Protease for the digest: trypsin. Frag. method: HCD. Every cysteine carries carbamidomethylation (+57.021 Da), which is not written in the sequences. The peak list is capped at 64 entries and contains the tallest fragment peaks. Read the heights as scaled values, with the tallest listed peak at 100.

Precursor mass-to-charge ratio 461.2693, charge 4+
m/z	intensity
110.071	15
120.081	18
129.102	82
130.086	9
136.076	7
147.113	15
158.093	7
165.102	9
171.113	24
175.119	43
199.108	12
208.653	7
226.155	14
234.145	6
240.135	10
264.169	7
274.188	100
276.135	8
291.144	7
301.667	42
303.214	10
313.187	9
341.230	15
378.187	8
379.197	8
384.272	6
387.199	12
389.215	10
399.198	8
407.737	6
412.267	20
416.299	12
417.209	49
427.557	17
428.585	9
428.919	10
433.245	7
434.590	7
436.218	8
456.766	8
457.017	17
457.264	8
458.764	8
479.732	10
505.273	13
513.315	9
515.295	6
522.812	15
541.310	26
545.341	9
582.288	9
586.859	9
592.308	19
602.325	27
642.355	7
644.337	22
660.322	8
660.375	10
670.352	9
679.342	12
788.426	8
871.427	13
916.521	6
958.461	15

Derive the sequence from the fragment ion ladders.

A precursor at m/z 461.2693 with charge 4+ means a neutral mass of 1841.048 Da.

The y-ion series, read from the C-terminus, with a start of 19.018 (water plus a proton):
y1 175.119: +156.101 = R
y2 303.214: +128.095 = K
y3 416.299: +113.085 = L/I
y4 545.341: +129.042 = E
y5 660.375: +115.034 = D
y6 788.426: +128.051 = Q
y7 916.521: +128.095 = K
Interval from the last y ion to the full peptide (MH+): 925.53 = an open gap

b series, N-terminal residue first, counted from a proton (1.007):
b(n) 341.230: +340.223 = an open gap
b(n) 412.267: +71.037 = A
b(n) 541.310: +129.043 = E
b(n) 670.352: +129.042 = E

Given the precursor mass, the b ion at 670.352 and the y ion at 916.521 break bonds that are 256.19 apart: a gap consistent with K + K

Reading, N- to C-terminus: [gap 340.223]AEE[gap 256.19]KQDELKR (unresolved stretches are given as masses). Leu and Ile weigh the same, so both are written L.

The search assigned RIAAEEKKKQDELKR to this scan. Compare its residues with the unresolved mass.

RIA weighs 340.222, for the gap of 340.223.
KK weighs 256.190, for the gap of 256.19.
The whole peptide comes to 1841.048 Da, against 1841.048 measured.

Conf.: near certain
Marked peaks:
175.119 y1
303.214 y2
416.299 y3
208.653 y3^2
545.341 y4
660.375 y5
788.426 y6
916.521 y7
458.764 y7^2
522.812 y8^2
586.859 y9^2
434.590 y10^3
341.230 b3
412.267 b4
541.310 b5
670.352 b6
433.245 b11^3
158.093 y1-NH3
264.169 y4-H2O^2
642.355 y5-H2O
384.272 a4
513.315 a5
456.766 prec-H2O^4
457.017 prec-NH3^4
457.264 prec-NH3^4 13C
Another precursor seems to contribute: TPPKSPGDPSKDR [z=3] - b2 199.108, y4 505.273, y5 602.325, y8 871.427, y9 958.461